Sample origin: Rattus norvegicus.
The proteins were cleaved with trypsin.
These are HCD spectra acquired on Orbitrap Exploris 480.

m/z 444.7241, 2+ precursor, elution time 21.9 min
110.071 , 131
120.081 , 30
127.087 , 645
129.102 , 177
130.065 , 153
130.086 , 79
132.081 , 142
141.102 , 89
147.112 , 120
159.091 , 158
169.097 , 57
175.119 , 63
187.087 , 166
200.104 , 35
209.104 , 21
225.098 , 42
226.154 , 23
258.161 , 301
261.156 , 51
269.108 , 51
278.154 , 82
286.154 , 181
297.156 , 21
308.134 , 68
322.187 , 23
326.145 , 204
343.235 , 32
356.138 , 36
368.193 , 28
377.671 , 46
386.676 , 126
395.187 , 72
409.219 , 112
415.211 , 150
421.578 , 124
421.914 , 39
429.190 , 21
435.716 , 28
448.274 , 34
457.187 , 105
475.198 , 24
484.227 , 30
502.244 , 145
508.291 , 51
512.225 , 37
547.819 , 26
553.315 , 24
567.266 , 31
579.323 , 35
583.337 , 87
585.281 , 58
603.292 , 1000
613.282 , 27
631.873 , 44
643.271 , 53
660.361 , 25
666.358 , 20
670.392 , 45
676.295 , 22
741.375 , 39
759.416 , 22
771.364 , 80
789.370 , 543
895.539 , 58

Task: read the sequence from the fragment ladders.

Taking the precursor at m/z 444.7241 with its charge of 2+, we get a neutral mass of 887.434 Da.

y series, read from the C-terminus, starting from water plus a proton (19.018):
y1 147.112: +128.094 = K
y2 278.154: +131.042 = M
y3 415.211: +137.057 = H
y4 502.244: +87.033 = S
y5 603.292: +101.048 = T
y6 789.370: +186.078 = W
Intact peptide (MH+) less the final y ion: 99.07 = V

The assignment is VWTSHMK, and calculation gives its mass as 887.432 Da.

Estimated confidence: 0.99
Marked peaks: 147.112: y1 | 278.154: y2 | 415.211: y3 | 502.244: y4 | 603.292: y5 | 789.370: y6 | 395.187: y6(2+) | 286.154: b2 | 129.102: y1-H2O | 130.086: y1-NH3 | 585.281: y5-H2O | 771.364: y6-H2O | 386.676: y6-NH3(2+) | 258.161: a2 | 435.716: precursor-H2O(2+) | 225.098: internal SH | 269.108: internal HM | 308.134: internal TSH-H2O | 326.145: internal TSH | 356.138: internal SHM | 457.187: internal TSHM | 512.225: internal WTSH | 110.071: imm(H) | 159.091: imm(W)